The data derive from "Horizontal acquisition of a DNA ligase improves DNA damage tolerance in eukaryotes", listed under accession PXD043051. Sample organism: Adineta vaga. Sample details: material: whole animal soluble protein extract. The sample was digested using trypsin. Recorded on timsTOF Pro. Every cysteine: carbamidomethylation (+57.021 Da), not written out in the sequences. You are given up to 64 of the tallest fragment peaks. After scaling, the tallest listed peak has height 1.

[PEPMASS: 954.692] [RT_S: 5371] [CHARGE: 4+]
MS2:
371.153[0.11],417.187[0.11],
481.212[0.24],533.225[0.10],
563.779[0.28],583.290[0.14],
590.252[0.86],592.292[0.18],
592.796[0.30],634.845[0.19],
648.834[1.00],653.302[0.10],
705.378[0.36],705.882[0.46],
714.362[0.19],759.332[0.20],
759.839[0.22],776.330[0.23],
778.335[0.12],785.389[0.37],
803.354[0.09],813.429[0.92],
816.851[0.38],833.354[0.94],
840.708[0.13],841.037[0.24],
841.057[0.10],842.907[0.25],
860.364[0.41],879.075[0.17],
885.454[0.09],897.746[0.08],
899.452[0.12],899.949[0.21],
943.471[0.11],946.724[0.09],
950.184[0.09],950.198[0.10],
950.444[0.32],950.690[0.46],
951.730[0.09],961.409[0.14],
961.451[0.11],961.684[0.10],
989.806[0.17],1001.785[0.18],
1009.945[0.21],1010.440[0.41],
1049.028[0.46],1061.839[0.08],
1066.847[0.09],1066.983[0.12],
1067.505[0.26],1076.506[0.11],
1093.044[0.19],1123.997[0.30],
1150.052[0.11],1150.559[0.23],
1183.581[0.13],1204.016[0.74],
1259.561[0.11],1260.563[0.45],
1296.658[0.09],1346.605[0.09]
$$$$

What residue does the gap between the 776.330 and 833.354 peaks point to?
Between the peaks lies a gap of 57.024, matching glycine (G), for which the residue mass is 57.021.

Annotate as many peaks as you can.
y4: 533.225
y5: 590.252
y6: 776.330
y7: 833.354
y7++: 417.187
y8: 961.409
y8++: 481.212
y11++: 653.302
y13++: 759.332
y14++: 816.851
y15++: 860.364
y17++: 1009.945
y19++: 1123.997
y20++: 1204.016
y21++: 1260.563
y21+++: 840.708
y26+++: 1001.785
b6: 714.362
b7: 813.429
b10++: 563.779
b11: 1183.581
b11++: 592.292
b12: 1296.658
b12++: 648.834
b13++: 705.378
b14++: 785.389
b15++: 842.907
b16++: 899.452
b18++: 1049.028
b20++: 1150.052
b11-H2O++: 583.290
prec-H2O++++: 950.198
prec-NH3++++: 950.444
b13++ isotope: 705.882
y13++ isotope: 759.839
y21+++ isotope: 841.037
b16++ isotope: 899.949
prec-NH3++++ isotope: 950.690
y17++ isotope: 1010.440
b20++ isotope: 1150.559

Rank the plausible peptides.
IMRPTDVPDTGLLCDLLWSDPDKDTQGWGENDR
Certainty: secure, 99%

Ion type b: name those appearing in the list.
b6, b7, b10, b11, b12, b13, b14, b15, b16, b18 and b20.

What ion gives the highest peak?
You are looking at b12++ at m/z 648.834, which corresponds to the first 12 residues (IMRPTDVPDTGL), charge 2+.